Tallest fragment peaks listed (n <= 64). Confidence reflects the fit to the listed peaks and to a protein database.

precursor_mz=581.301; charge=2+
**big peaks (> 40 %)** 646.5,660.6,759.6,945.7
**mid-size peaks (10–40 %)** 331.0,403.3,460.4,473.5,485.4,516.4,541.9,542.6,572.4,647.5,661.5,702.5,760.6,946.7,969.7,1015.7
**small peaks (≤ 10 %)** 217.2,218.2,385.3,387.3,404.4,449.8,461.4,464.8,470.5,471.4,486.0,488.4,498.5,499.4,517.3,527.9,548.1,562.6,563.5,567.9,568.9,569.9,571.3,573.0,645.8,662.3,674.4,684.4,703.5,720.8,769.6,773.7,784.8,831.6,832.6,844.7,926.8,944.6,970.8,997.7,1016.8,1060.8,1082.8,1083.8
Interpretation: TDWLWELAK [0.99]
Modified residues: none | Chemical formula: C56H80N12O15 | Calculated monoisotopic mass: 1160.5866 Da | Backbone bonds with an ion: 8 of 8 | Order taken from the database: none
Peak annotations: 460.4 is y4; 646.5 is y5; 759.6 is y6; 945.7 is y7; 473.5 is y7²⁺; 1060.8 is y8; 217.2 is b2; 403.3 is b3; 516.4 is b4; 702.5 is b5; 831.6 is b6; 944.6 is b7; 1015.7 is b8; 385.3 is b3-H2O; 498.5 is b4-H2O; 684.4 is b5-H2O; 997.7 is b8-H2O; 488.4 is a4; 674.4 is a5; 572.4 is precursor-H2O²⁺; 404.4 is b3 M+1; 461.4 is y4 M+1; 499.4 is b4-H2O M+1; 517.3 is b4 M+1; 647.5 is y5 M+1; 703.5 is b5 M+1; 760.6 is y6 M+1; 832.6 is b6 M+1; 946.7 is y7 M+1; 1016.8 is b8 M+1

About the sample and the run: The sample was sourced from Selaginella moellendorffii. The sample: run type: fraction series; material: green tissue; extract: native protein extract, size exclusion chromatography; fraction: SEC fraction 20. Digestion of the proteins employed trypsin. The instrument used was Orbitrap Fusion Lumos. Fragments were measured at unit resolution, so match them within 0.5 m/z.